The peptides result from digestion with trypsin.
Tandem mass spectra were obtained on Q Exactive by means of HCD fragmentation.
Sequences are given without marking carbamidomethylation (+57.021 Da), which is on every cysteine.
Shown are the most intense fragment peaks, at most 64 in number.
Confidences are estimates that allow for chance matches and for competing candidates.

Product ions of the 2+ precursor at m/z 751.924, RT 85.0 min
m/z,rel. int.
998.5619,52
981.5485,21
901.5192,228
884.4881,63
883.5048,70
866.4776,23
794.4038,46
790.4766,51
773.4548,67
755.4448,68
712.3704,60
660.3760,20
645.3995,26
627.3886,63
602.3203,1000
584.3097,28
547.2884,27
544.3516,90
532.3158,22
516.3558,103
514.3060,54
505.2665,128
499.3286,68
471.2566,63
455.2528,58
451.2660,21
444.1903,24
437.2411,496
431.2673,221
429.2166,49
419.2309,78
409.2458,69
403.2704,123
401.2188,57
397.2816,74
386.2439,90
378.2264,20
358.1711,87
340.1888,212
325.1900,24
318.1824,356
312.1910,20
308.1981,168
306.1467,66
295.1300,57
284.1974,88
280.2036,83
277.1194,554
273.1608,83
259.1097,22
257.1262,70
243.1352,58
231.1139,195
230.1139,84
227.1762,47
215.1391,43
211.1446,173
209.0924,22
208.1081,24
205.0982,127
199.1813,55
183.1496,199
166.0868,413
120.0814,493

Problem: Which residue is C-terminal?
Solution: Phenylalanine, symbol F.

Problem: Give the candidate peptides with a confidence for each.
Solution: FGLLLTQQPPLEF, probability 99%

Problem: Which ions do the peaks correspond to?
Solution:
120.0814,Imm-F
166.0868,y1
183.1496,int(PL-CO)
199.1813,int(LL-CO)
205.0982,b2
211.1446,int(PL)
215.1391,int(LT)
227.1762,int(LL)
230.1139,int(TQ)
243.1352,int(LE)
257.1262,int(QQ)
277.1194,y2-H2O
284.1974,int(GLL)
295.1300,y2
308.1981,int(PPL)
318.1824,b3
340.1888,int(PLE)
358.1711,int(TQQ)
397.2816,int(GLLL)
403.2704,a4
431.2673,b4
437.2411,int(PPLE)
471.2566,int(LTQQ)
505.2665,y4
516.3558,a5
544.3516,b5
584.3097,y5-H2O
602.3203,y5
627.3886,b6-H2O
645.3995,b6
712.3704,y6-H2O
755.4448,b7-H2O
773.4548,b7
883.5048,b8-H2O
884.4881,b8-NH3
901.5192,b8
981.5485,b9-NH3
998.5619,b9

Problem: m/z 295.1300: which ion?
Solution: That peak, m/z 295.1300, is y2: the last 2 residues (EF), charge 1+.